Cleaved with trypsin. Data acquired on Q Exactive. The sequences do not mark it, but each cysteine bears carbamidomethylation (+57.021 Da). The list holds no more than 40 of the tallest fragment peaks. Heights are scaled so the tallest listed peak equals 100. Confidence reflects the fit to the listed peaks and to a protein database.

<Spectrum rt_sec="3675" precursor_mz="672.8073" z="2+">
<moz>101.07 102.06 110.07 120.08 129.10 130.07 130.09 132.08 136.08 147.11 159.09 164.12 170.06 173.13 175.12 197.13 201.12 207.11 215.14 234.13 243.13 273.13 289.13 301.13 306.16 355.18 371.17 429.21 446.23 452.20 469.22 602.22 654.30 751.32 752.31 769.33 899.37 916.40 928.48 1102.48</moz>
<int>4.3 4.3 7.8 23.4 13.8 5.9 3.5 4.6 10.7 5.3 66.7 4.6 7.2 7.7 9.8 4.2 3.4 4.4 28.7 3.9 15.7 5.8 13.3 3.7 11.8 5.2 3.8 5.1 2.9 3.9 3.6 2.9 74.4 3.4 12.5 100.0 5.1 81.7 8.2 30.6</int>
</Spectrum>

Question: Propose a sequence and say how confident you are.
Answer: LEWFN(deam)GQYMR
Certainty: confident, 99%
Runners-up: none

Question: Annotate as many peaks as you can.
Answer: y6+ (769.33), y7+ (916.40), y5+ (654.30), imm(W) (159.09), y8+ (1102.48), a2+ (215.14), imm(F) (120.08), b2+ (243.13), y2-NH3+ (289.13), y6-NH3+ (752.31), y2+ (306.16), imm(Y) (136.08), y1+ (175.12), y7-NH3+ (899.37), b3+ (429.21), imm(E) (102.06), imm(Q) (101.07), y3-NH3+ (452.20), y3+ (469.22)

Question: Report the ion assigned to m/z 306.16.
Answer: For m/z 306.16, the assignment is y2+: the last 2 residues (MR), charge 1+.

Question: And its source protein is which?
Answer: Glutamate--tRNA ligase (gltX, A0A0B7GWK5, Treponema phagedenis), residues 318 to 327 (other genes whose proteins hold it: 2).

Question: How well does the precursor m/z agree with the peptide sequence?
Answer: Compared with the calculated m/z (672.8057), the error amounts to +2.4 ppm.

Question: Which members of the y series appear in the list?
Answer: y1, y2, y3, y5, y6, y7 and y8.